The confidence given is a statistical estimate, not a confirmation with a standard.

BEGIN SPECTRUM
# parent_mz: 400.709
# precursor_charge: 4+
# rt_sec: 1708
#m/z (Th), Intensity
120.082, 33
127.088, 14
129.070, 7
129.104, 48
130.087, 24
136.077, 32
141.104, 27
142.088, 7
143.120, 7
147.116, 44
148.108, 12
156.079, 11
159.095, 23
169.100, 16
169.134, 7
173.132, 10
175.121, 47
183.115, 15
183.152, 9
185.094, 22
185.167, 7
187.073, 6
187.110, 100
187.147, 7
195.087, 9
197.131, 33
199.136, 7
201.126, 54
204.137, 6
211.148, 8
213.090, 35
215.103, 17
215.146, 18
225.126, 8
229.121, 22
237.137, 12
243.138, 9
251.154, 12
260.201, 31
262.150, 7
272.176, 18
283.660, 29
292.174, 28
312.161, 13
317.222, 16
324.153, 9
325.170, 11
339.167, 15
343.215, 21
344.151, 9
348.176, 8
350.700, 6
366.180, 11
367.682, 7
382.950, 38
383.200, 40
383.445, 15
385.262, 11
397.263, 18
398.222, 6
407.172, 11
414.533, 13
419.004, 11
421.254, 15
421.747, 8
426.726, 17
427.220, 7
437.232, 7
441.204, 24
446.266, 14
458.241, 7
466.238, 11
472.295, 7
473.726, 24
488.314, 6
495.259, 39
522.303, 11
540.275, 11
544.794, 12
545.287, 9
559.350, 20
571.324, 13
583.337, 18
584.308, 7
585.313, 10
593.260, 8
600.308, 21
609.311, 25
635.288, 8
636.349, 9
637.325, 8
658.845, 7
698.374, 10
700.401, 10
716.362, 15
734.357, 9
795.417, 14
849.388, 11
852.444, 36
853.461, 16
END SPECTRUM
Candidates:
1. APDVEVHGPDWHLK, confident
Modifications: none | Monoisotopic mass: 1598.7841 Da | Share of listed intensity explained: 41% | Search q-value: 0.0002 | From protein: Neuroblast differentiation-associated protein AHNAK (AHNAK, Q09666) | Residues: 1496-1509 | Protein's organism: Homo sapiens | Neutral mass: 1598.807 Da | Specificity: one end was not made by the enzyme
Identified fragments: y1-18 (129.104), y1-17 (130.087), a2 (141.104), y1 (147.116), Imm-W (159.095), b2 (169.100), y3(2+) (199.136), y2 (260.201), y4-17(2+) (283.660), y4(2+) (292.174), int. PDV (312.161), int. DVE (344.151), int. EVH (366.180), y13(4+) (382.950), b4 (383.200), y3 (397.263), y6(2+) (398.222), int. HGPD (407.172), y7(2+) (426.726), int. WHL (437.232), int. PDVE (441.204), y8(2+) (495.259), int. PDVEV (540.275), y9(2+) (544.794), y4 (583.337), b11-18(2+) (593.260), y10-18(2+) (600.308), y10(2+) (609.311), y11(2+) (658.845), y5 (698.374), y12(2+) (716.362), y6 (795.417), y7 (852.444)

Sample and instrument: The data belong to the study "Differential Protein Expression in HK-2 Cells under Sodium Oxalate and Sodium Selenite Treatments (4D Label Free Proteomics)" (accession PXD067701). The sample derives from Homo sapiens. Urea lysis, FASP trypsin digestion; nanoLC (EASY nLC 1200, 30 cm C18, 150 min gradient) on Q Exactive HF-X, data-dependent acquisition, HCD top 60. Recorded for this sample: strain: HK-2; material: cells. The peptides result from digestion with trypsin. The experiment used HCD for fragmentation.